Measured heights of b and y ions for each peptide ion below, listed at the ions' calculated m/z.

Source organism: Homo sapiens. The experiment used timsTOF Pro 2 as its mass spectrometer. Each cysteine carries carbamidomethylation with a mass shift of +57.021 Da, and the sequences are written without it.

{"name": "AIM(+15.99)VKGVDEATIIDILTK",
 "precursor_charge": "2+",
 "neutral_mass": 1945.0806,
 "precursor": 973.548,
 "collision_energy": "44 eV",
 "msms": {"332.164": [100, "b3"], "361.245": [87, "y3"], "431.232": [78, "b4"], "474.329": [83, "y4"], "559.327": [33, "b5"], "589.356": [93, "y5"], "616.349": [100, "b6"], "702.440": [64, "y6"], "715.417": [52, "b7"], "815.524": [95, "y7"], "830.444": [22, "b8"], "987.608": [52, "y9"], "1116.651": [53, "y10"], "1231.678": [57, "y11"], "1357.740": [57, "b13"], "1387.768": [70, "y13"]}}

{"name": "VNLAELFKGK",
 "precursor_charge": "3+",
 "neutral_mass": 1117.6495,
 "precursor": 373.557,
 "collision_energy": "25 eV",
 "msms": {"479.298": [100, "y4"], "592.382": [37, "y5"], "721.424": [56, "y6"], "792.461": [35, "y7"], "905.545": [44, "y8"], "915.530": [54, "b8"]}}

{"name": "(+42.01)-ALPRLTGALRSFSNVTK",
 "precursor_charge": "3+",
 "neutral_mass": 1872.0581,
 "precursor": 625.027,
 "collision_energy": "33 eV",
 "msms": {"248.160": [27, "y2"], "461.272": [19, "y4"], "469.756": [43, "y8 2+"], "480.293": [22, "b4"], "546.338": [29, "b10 2+"], "548.304": [21, "y5"], "561.817": [25, "y10 2+"], "593.377": [17, "b5"], "663.388": [27, "b12 2+"], "695.372": [38, "y6"], "706.904": [35, "b13 2+"], "751.446": [23, "b7"], "763.926": [100, "b14 2+"], "782.404": [37, "y7"], "813.460": [42, "b15 2+"], "822.483": [31, "b8"], "863.984": [33, "b16 2+"], "935.567": [13, "b9"]}}

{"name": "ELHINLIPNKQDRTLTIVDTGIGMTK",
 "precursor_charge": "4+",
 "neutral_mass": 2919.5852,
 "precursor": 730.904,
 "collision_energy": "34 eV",
 "msms": {"303.668": [6, "y6 2+"], "360.706": [53, "b6 2+"], "380.193": [43, "b3"], "417.248": [85, "b7 2+"], "436.222": [40, "y4"], "606.328": [62, "y6"], "607.320": [29, "b5"], "707.376": [48, "y7"], "708.386": [48, "b12 2+"], "720.404": [47, "b6"], "786.436": [74, "b13 2+"], "822.403": [50, "y8"], "833.488": [53, "b7"], "893.502": [100, "b15 2+"], "921.471": [46, "y9"], "930.541": [62, "b8"], "939.012": [47, "y17 2+"], "1000.568": [59, "b17 2+"], "1044.560": [43, "y19 2+"], "1044.584": [58, "b9"], "1135.603": [46, "y11"], "1172.679": [35, "b10"], "1186.650": [32, "b21 2+"], "1248.687": [17, "y12"]}}

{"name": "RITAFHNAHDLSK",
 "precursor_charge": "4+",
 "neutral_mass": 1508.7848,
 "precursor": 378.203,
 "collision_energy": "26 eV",
 "msms": {"234.145": [66, "y2"], "270.192": [46, "b2"], "347.229": [70, "y3"], "363.706": [47, "b6 2+"], "371.240": [56, "b3"], "420.727": [87, "b7 2+"], "442.277": [69, "b4"], "456.246": [100, "b8 2+"], "461.230": [43, "y8 2+"], "462.256": [81, "y4"], "582.289": [71, "b10 2+"], "589.346": [40, "b5"], "599.315": [53, "y5"], "670.352": [21, "y6"], "726.405": [29, "b6"], "784.395": [43, "y7"], "840.448": [81, "b7"], "911.485": [6, "b8"], "921.454": [33, "y8"], "1068.522": [39, "y9"]}}

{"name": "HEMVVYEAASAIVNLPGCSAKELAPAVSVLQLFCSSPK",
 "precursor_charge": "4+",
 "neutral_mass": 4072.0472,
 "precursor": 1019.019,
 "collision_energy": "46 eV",
 "msms": {"515.737": [48, "b9 2+"], "578.260": [70, "y5"], "651.313": [100, "b12 2+"], "700.848": [68, "b13 2+"], "725.329": [47, "y6"], "759.349": [80, "b6"], "766.911": [49, "y14 2+"], "814.411": [90, "b15 2+"], "838.413": [23, "y7"], "858.971": [51, "y16 2+"], "888.392": [93, "b7"], "966.471": [51, "y8"], "1079.555": [37, "y9"], "1178.624": [53, "y10"], "1179.067": [89, "b22 2+"], "1188.535": [90, "b11"], "1223.627": [47, "y23 2+"], "1235.609": [31, "b23 2+"], "1265.656": [51, "y11"], "1271.127": [59, "b24 2+"], "1319.654": [35, "b25 2+"], "1337.191": [58, "y25 2+"], "1532.814": [64, "y14"]}}

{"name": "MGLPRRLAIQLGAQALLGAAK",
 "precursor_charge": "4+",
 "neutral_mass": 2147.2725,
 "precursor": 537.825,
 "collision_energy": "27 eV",
 "msms": {"289.187": [17, "y3"], "346.208": [28, "y4"], "386.240": [34, "y8 2+"], "450.269": [24, "y10 2+"], "459.293": [40, "y5"], "504.810": [35, "b9 2+"], "568.840": [100, "b10 2+"], "572.377": [32, "y6"], "625.382": [30, "b11 2+"], "643.414": [39, "y7"], "653.892": [61, "b12 2+"], "689.411": [56, "b13 2+"], "753.440": [28, "b14 2+"], "771.472": [33, "y8"], "788.959": [80, "b15 2+"], "824.492": [15, "b7"], "842.509": [67, "y9"], "845.501": [46, "b16 2+"], "899.531": [24, "y10"], "1136.672": [14, "b10"]}}

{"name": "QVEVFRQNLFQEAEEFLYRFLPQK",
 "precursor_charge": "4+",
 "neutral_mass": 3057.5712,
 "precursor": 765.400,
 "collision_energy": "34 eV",
 "msms": {"357.177": [57, "b3"], "372.224": [100, "y3"], "444.240": [84, "b7 2+"], "456.245": [32, "b4"], "485.308": [49, "y4"], "501.262": [31, "b8 2+"], "557.804": [45, "b9 2+"], "606.350": [12, "y9 2+"], "632.377": [36, "y5"], "670.872": [41, "y10 2+"], "735.393": [58, "y11 2+"], "759.415": [35, "b6"], "770.912": [43, "y12 2+"], "835.433": [41, "y13 2+"], "887.473": [36, "b7"], "899.462": [71, "y14 2+"], "951.541": [36, "y7"], "972.996": [97, "y15 2+"], "997.984": [38, "b16 2+"], "1001.516": [39, "b8"], "1086.560": [38, "y17 2+"], "1228.640": [25, "y19 2+"], "1340.736": [30, "y10"]}}